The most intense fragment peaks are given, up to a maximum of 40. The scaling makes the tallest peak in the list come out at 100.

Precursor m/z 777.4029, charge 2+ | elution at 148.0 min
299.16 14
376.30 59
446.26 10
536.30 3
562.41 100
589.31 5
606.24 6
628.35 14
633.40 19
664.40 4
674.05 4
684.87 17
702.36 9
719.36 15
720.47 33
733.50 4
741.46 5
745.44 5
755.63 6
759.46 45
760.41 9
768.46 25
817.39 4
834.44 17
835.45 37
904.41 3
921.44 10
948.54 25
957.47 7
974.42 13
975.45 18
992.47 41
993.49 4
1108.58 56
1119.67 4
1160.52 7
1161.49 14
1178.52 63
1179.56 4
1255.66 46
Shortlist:
1. NALFC(+57.02)LDSAWK(+229.16) - firm
Modified residues: carbamidomethylation on C5 and a TMT 6/10/11-plex tag on K11 | Monoisotopic mass: 1552.7911 Da | Mass error: +0.1 ppm | Cleavages seen: 9 of 10 | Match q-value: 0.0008 | Precursor neutral mass: 1552.791 Da
Fragment ions: 562.41 [y2], 1178.52 [b10], 376.30 [y1], 1108.58 [y7], 1255.66 [y8], 992.47 [b9], 835.45 [y5], 720.47 [y4], 948.54 [y6], 768.46 [precursor-H2O^2], 633.40 [y3], 975.45 [b9-NH3], 684.87 [y9^2], 834.44 [b7], 719.36 [b6], 628.35 [y8^2], 299.16 [b3], 1161.49 [b10-NH3], 974.42 [b9-H2O], 446.26 [b4], 921.44 [b8], 702.36 [b6-NH3], 1160.52 [b10-H2O], 606.24 [b5], 589.31 [b5-NH3], 1179.56 [b10+i], 993.49 [b9+i], 904.41 [b8-NH3]

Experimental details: The sample originates from Mus musculus. Sample details: strain: NIH3T3; material: cell lysate; extract: biotinylated 20(S)-hydroxycholesterol probe pulldown; method: TMT6plex labelling, real-time search. Proteolytic enzyme: trypsin. Fragmented by CID. The fragment scans are low resolution (about ±0.5 m/z).